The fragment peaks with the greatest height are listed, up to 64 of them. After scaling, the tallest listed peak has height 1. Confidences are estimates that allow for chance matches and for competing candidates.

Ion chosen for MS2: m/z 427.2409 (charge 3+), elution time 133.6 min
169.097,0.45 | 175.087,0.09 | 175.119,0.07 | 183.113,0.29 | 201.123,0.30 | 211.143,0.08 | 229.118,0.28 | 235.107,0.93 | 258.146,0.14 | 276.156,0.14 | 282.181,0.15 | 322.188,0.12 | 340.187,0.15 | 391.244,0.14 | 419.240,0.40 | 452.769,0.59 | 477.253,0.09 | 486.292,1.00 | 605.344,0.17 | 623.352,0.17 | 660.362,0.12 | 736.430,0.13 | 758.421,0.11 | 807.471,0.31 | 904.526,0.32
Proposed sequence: IDFPALHPLEK
Confidence: 99%
Also possible: n/a
Modifications: none | Molecular formula: C61H94N14O16 | Bond coverage: 7 of 10 | Source protein: Haem-oxygenase-associated N-terminal helices domain-containing protein (PA3519, Q9HY90) | Residues: 221-231 | Observed mass: 1278.701 Da | Residues the ladder does not order: I1-D2, P8-L9, E10-K11
Fragment matches: internal PA at 169.097, a2 at 201.123, internal PL at 211.143, b2 at 229.118, y2-18 at 258.146, y2 at 276.156, internal PAL at 282.181, internal ALH at 322.188, internal PLE at 340.187, internal PALH at 419.240, y8^2 at 452.769, y4 at 486.292, y5-18 at 605.344, y5 at 623.352, y6 at 736.430, y7 at 807.471, y8 at 904.526

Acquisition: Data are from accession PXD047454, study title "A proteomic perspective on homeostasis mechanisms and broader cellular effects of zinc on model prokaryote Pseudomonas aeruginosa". Sample source (organism): Pseudomonas aeruginosa PAO1. Sample conditions: material: cells; medium: M9 minimal medium; time: 16 h (mid-log phase). Protease for the digest: trypsin. Mass spectrometer used: Q Exactive.